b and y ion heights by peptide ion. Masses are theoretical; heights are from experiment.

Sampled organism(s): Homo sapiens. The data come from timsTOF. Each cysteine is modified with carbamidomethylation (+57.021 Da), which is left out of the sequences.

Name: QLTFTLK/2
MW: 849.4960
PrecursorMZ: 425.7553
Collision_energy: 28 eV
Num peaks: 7
260.197 46 y2
361.245 40 y3
508.313 89 y4
591.314 30 b5
609.361 100 y5
704.398 32 b6
722.445 13 y6

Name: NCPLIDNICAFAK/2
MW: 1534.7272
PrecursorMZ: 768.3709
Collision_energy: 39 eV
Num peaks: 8
372.134 37 b3
485.218 86 b4
596.286 75 y5
709.370 20 y6
938.440 100 y8
1051.524 44 y9
1164.608 19 y10
1261.661 21 y11

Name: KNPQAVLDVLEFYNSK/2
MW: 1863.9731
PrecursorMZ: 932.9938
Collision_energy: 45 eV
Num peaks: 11
539.294 92 b5
638.362 87 b6
658.320 59 y5
751.446 97 b7
787.362 16 y6
866.473 43 b8
900.446 67 y7
965.541 36 b9
1114.542 19 y9
1207.668 73 b11
1326.694 100 y11

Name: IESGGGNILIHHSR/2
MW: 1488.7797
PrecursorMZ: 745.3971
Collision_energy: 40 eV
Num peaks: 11
262.151 55 y2
399.210 30 y3
536.269 100 y4
615.273 27 b7
649.353 43 y5
728.357 68 b8
762.437 44 y6
875.521 56 y7
954.525 70 b10
1091.584 49 b11
1247.660 54 y12

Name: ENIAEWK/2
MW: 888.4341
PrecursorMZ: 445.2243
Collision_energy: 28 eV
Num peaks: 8
244.093 24 b2
333.192 59 y2
357.177 24 b3
428.214 26 b4
462.235 24 y3
533.272 100 y4
646.356 42 y5
760.399 31 y6

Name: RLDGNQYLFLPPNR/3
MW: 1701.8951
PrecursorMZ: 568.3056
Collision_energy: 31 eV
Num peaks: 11
386.215 38 y3
483.267 100 y4
554.283 62 b9(2+)
556.284 38 b5
596.352 71 y5
684.342 25 b6
743.420 49 y6
847.406 17 b7
856.504 50 y7
960.490 38 b8
1107.558 46 b9